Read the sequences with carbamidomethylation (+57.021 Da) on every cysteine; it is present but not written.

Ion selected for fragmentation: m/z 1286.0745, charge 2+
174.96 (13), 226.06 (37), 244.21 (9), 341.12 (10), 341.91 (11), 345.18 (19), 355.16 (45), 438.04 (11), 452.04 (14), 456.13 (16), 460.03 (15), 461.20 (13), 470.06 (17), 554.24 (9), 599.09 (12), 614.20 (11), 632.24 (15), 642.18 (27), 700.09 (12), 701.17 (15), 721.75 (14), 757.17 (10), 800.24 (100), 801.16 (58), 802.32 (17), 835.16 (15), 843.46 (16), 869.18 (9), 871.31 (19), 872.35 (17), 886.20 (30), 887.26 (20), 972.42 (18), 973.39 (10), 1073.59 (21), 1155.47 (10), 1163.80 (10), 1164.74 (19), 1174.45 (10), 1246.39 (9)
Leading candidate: EDPQETGEPAGNTATTTAPAGDDAVR 0.99
Mass error: -0.9 ppm
Matched intensity: 60%
Backbone bonds with an ion: 14 of 25
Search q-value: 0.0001
Species: Drosophila melanogaster
Order taken from the database: E1-P3, P9-A14, P19-A20, G21-D22, A24-V25
Labelled peaks:
ion	m/z
y1	174.96
y3	345.18
y4	460.03
y6	632.24
y8	800.24
y9	871.31
y10	972.42
y12	1174.45
y18(2+)	843.46
b3	341.91
b4	470.06
b5	599.09
b6	700.09
b7	757.17
b8	886.20
y15-H2O(2+)	721.75
b4-H2O	452.04
b8-NH3	869.18
y6-H2O or y13-H2O(2+)	614.20
y8 13C	801.16
b8 13C	887.26
y10 13C	973.39

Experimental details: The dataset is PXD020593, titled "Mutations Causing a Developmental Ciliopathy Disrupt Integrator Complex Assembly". Species listed for the study: Drosophila melanogaster and Homo sapiens. Sample conditions: strain: S2. The sample was digested using trypsin. The peptides were measured on Orbitrap Fusion. Fragments were measured at unit resolution, so match them within 0.5 m/z.